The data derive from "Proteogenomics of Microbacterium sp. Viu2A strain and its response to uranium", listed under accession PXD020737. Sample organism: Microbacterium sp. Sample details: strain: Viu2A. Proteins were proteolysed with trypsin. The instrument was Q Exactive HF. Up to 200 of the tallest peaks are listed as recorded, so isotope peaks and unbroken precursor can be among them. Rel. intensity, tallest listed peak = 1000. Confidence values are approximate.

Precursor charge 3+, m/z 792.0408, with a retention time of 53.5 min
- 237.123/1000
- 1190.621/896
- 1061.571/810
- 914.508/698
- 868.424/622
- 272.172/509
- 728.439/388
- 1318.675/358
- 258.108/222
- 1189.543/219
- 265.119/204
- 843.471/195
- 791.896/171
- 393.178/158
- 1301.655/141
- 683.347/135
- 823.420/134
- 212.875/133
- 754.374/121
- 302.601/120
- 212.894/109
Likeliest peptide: SRPDVGAANPGYGDGHGFEETLK, probability 0.60; else something else, probability 0.40
Ion assignments: 868.424 b9, 1189.543 y11, 683.347 b7, 823.420 y7, 754.374 b8